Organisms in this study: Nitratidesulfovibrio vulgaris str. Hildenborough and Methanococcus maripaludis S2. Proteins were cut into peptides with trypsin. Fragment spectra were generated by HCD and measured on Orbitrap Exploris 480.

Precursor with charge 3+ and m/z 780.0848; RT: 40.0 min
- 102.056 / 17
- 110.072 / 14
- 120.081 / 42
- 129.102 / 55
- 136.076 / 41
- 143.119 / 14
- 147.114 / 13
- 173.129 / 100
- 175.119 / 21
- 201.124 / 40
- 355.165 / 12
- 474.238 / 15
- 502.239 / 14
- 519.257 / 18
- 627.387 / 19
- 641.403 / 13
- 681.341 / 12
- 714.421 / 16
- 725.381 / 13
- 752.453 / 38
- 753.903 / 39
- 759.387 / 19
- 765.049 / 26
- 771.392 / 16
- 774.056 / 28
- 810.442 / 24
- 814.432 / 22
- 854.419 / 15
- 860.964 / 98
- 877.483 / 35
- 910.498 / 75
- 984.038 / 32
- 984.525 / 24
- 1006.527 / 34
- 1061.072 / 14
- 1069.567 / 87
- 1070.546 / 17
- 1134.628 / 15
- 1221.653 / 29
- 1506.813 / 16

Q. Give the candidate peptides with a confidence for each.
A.
1) SLGNFVTIGDISKEYSPEILR	99%

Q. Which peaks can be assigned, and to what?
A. 102.056: imm E, 120.081: imm F, 136.076: imm Y, 173.129: a2, 175.119: y1, 201.124: b2, 355.165: b4-NH3, 502.239: b5-NH3, 519.257: b5, 627.387: y5, 714.421: y6, 725.381: y12^2, 753.903: y13^2, 810.442: y14^2, 860.964: y15^2, 877.483: y7, 910.498: y16^2, 984.038: y17^2, 1006.527: y8, 1069.567: y19^2, 1134.628: y9, 1221.653: y10, 1506.813: y13

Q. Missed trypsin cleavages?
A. Yes, 1: after K13.

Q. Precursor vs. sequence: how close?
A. The computed m/z is 780.0812; the error is therefore +4.7 ppm.

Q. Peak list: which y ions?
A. y1, y5, y6, y7, y8, y9, y10, y12, y13, y14, y15, y16, y17 and y19.